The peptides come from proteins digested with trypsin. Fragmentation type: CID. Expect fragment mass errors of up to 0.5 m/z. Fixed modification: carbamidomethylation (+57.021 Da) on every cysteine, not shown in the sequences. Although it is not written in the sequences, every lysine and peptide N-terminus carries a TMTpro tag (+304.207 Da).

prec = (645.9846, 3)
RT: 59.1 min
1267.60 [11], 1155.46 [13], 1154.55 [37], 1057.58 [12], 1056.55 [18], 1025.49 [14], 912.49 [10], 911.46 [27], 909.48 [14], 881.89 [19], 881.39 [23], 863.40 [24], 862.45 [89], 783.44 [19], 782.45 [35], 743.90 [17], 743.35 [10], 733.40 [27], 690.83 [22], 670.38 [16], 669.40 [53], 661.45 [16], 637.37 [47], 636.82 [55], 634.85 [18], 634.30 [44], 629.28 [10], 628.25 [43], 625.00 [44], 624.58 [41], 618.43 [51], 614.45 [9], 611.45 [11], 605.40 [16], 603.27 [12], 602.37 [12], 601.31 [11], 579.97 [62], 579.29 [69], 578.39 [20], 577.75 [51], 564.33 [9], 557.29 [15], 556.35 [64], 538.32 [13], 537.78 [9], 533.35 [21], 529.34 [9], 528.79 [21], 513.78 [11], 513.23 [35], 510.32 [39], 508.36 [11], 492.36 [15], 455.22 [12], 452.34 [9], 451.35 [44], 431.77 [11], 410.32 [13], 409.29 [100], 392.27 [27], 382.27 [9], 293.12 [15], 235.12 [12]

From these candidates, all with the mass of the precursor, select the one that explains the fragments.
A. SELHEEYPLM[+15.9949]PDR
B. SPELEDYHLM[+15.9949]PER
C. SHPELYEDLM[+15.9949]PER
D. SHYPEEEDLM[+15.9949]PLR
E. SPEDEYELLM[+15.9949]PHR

(E)
b and y ions matched: 4 for A, 6 for B, 4 for C, 3 for D and 15 for E.

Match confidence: 99%
Labelled peaks:
m/z 409.29: y3
m/z 410.32: y3 isotope
m/z 513.23: b6 2+
m/z 528.79: y8-H2O 2+
m/z 537.78: y8 2+
m/z 556.35: y4
m/z 557.29: y4 isotope
m/z 577.75: b7 2+
m/z 602.37: y9 2+
m/z 618.43: b3
m/z 634.30: b8 2+
m/z 669.40: y5
m/z 670.38: y5 isotope
m/z 690.83: b9 2+
m/z 733.40: b4
m/z 782.45: y6
m/z 783.44: y6 isotope
m/z 862.45: b5
m/z 863.40: b5 isotope
m/z 881.39: b12 2+
m/z 911.46: y7
m/z 912.49: y7 isotope
m/z 1025.49: b6
m/z 1056.55: y8-H2O
m/z 1057.58: y8-H2O isotope
m/z 1154.55: b7
m/z 1155.46: b7 isotope
m/z 1267.60: b8